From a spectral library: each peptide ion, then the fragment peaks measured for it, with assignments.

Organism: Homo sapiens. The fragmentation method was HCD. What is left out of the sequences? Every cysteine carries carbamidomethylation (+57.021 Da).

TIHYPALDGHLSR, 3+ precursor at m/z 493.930
• 110.072|66 (Imm-H)
• 136.076|13 (Imm-Y)
• 141.103|14 (internal PA-CO)
• 169.098|23 (internal PA)
• 171.150|16
• 175.120|11 (y1)
• 187.145|91 (a2)
• 195.089|11 (internal GH)
• 199.145|9
• 201.124|14 (internal LS)
• 215.140|7 (b2)
• 217.138|19
• 228.114|6
• 233.130|6 (internal YP-CO)
• 251.152|7 (internal IH)
• 256.652|23 (y4++)
• 261.126|6 (internal YP)
• 262.153|22 (y2)
• 267.644|8
• 273.136|73 (internal HY-CO)
• 282.183|8 (internal PAL)
• 284.010|9
• 285.163|46 (y5++)
• 290.163|7
• 301.131|95 (internal HY)
• 332.163|6 (internal YPA)
• 334.188|12 (b3-H2O)
• 342.676|11 (y6++)
• 352.200|65 (b3)
• 375.237|43 (y3)
• 397.211|10 (internal PALD)
• 399.219|11 (y7++)
• 416.552|9
• 422.553|87 (y11+++)
• 434.736|12 (y8++)
• 442.210|6
• 453.976|12
• 454.968|6
• 465.962|7
• 469.222|12 (internal HYPA)
• 471.990|8
• 474.258|14 (y9-H2O++)
• 478.977|13
• 479.980|23
• 480.966|12
• 483.264|100 (y9++)
• 487.268|7 (a4)
• 490.963|7
• 504.973|7
• 512.245|6
• 512.299|8 (y4)
• 515.263|21 (b4)
• 564.797|34 (y10++)
• 569.319|56 (y5)
• 626.299|11
• 633.327|16 (y11++)
• 683.353|15 (b6)
• 684.347|57 (y6)
• 692.363|10
• 698.334|8
• 791.431|27
• 797.429|32 (y7)
• 868.466|33 (y8)
• 965.521|73 (y9)
Match confidence: 0.99

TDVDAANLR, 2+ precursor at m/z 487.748
• 127.051|3
• 129.066|20
• 129.102|1
• 131.082|2
• 145.061|1
• 145.097|9
• 153.066|3
• 158.092|3 (y1-NH3)
• 159.076|2 (internal DA-CO)
• 169.097|4
• 171.076|38
• 173.056|5
• 175.119|17 (y1)
• 186.086|2 (internal AN)
• 187.072|4 (internal DA)
• 187.108|12 (internal DV-CO)
• 189.087|33 (a2)
• 199.071|2 (b2-H2O)
• 200.139|1 (internal NL-CO)
• 215.102|11 (internal DV)
• 217.082|64 (b2)
• 228.134|1 (internal NL)
• 252.134|1
• 254.113|1
• 257.125|3 (internal AAN)
• 258.108|3 (internal DAA)
• 270.145|5
• 271.176|4 (y2-NH3)
• 286.140|1 (internal VDA)
• 288.203|6 (y2)
• 298.139|5 (b3-H2O)
• 299.171|1 (internal ANL)
• 316.150|4 (b3)
• 330.129|1 (internal DVD)
• 342.215|2
• 368.194|3
• 370.207|2 (internal AANL)
• 372.151|2 (internal DAAN)
• 385.218|5 (y3-NH3)
• 402.245|10 (y3)
• 413.166|2 (b4-H2O)
• 431.179|1 (b4)
• 456.257|2 (y4-NH3)
• 473.283|32 (y4)
• 485.235|2
• 526.307|1
• 527.294|3 (y5-NH3)
• 544.320|100 (y5)
• 641.335|4 (y6-H2O)
• 642.319|5 (y6-NH3)
• 659.346|97 (y6)
• 740.398|1 (y7-H2O)
• 758.414|45 (y7)
• 873.448|6 (y8)
Match confidence: 0.99

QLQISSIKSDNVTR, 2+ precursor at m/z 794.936
• 110.072|7
• 129.066|6
• 129.102|9
• 136.076|3
• 175.119|9 (y1)
• 196.144|15
• 197.129|25
• 214.155|30 (a2)
• 224.139|20 (b2-H2O)
• 225.124|12 (b2-NH3)
• 242.149|30 (b2)
• 251.149|6
• 270.146|3
• 276.166|3 (y2)
• 282.180|2
• 325.186|3
• 352.198|19 (b3-H2O)
• 353.181|51 (b3-NH3)
• 370.208|43 (b3)
• 438.272|6
• 465.282|6 (b4-H2O)
• 466.266|15 (b4-NH3)
• 483.294|3 (b4)
• 489.278|39 (y4)
• 510.279|3 (y9++)
• 513.243|2
• 535.285|2
• 553.302|3 (b5-NH3)
• 553.792|9 (y10++)
• 604.306|10 (y5)
• 610.336|7 (y11++)
• 610.829|2
• 622.320|2
• 657.356|3 (b6)
• 665.357|7 (y12-H2O++)
• 665.850|17 (y12-NH3++)
• 674.361|16 (y12++)
• 691.337|41 (y6)
• 708.824|2
• 730.909|6 (y13++)
• 731.400|5
• 734.423|2
• 776.930|3
• 777.419|7
• 777.914|9
• 785.930|46 (precursor-H2O++)
• 786.426|100 (precursor-NH3++)
• 819.432|47 (y7)
• 932.516|17 (y8)
• 984.497|2
• 1001.517|2
• 1019.548|36 (y9)
• 1021.534|3
• 1070.552|3
• 1083.572|5 (b10-NH3)
• 1088.567|6 (y10-H2O)
• 1089.555|7 (y10-NH3)
• 1106.579|97 (y10)
• 1202.651|5
• 1219.664|42 (y11)
• 1329.712|3 (y12-H2O)
• 1330.702|7 (y12-NH3)
• 1347.721|29 (y12)
• 1474.411|2
Match confidence: 0.99

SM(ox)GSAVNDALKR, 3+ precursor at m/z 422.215
• 110.072|4
• 120.082|4
• 129.103|15
• 136.040|18
• 136.076|5
• 137.048|9
• 143.082|22
• 143.119|12
• 145.061|3 (internal GS)
• 153.067|9
• 154.050|61
• 159.077|4 (internal SA)
• 164.921|3
• 171.077|37 (b2-CH4SO)
• 175.119|31 (y1)
• 177.103|4
• 183.078|5
• 198.088|33 (internal GSA-H2O)
• 200.038|15
• 200.104|14
• 201.125|10
• 216.099|16 (internal GSA)
• 218.049|11
• 222.657|15
• 235.075|18 (b2)
• 244.172|18 (y4++)
• 253.142|16
• 284.011|5
• 287.171|10
• 292.098|4 (b3)
• 301.685|4 (y5++)
• 303.216|17 (y2)
• 322.681|34
• 358.707|20 (y6++)
• 368.157|4
• 371.875|23
• 373.202|13
• 383.535|8
• 386.170|8 (b5-CH4SO)
• 387.535|3
• 395.213|9
• 400.883|26 (precursor-CH4SO+++)
• 408.243|26 (y7++)
• 415.659|3
• 416.299|27 (y3)
• 419.245|9
• 429.743|49
• 443.761|29 (y8++)
• 467.226|4
• 485.257|13
• 487.276|13 (y9++)
• 487.338|36 (y4)
• 498.272|4
• 506.781|12 (y10-H2O++)
• 515.786|62 (y10++)
• 518.291|15
• 529.291|18
• 547.299|8
• 584.356|5 (y5-H2O)
• 602.365|32 (y5)
• 699.379|21 (y6-NH3)
• 716.407|100 (y6)
• 815.479|27 (y7)
• 886.510|7 (y8)
Match confidence: 0.99

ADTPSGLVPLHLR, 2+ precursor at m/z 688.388
• 101.071|6
• 102.055|8
• 104.053|8
• 110.071|8 (Imm-H)
• 120.081|30
• 129.102|9
• 131.081|6
• 136.075|34
• 141.066|5
• 147.112|8
• 157.097|5 (internal PS-CO)
• 159.076|10 (a2)
• 159.092|6
• 171.113|5 (internal GL)
• 173.128|5
• 175.119|12 (y1)
• 185.092|7 (internal PS)
• 185.128|9
• 187.071|19 (b2)
• 187.107|4
• 193.133|8
• 197.128|5 (internal VP)
• 199.107|6 (internal TP)
• 201.123|11
• 221.128|11
• 224.103|6 (internal PSG-H2O)
• 227.102|5
• 229.117|18
• 242.112|14 (internal PSG)
• 249.123|5
• 283.144|16
• 288.118|11 (b3)
• 288.201|7 (y2)
• 297.126|9
• 301.186|9
• 311.138|12
• 327.202|11
• 334.212|4
• 355.197|17 (internal PSGL)
• 374.172|6
• 391.233|9
• 392.180|7
• 425.259|7 (y3)
• 426.275|7
• 454.264|11 (internal PSGLV)
• 462.273|5
• 522.778|6
• 523.279|6
• 544.831|41 (y10++)
• 586.352|6 (y11-H2O++)
• 595.357|11 (y11++)
• 635.397|100 (y5)
• 711.437|5
• 729.329|4
• 734.464|35 (y6)
• 759.421|7
• 827.460|5
• 847.550|10 (y7)
• 904.575|20 (y8)
• 991.599|24 (y9)
• 1044.543|5
• 1045.547|9
• 1088.652|28 (y10)
• 1090.639|5
Match confidence: 0.99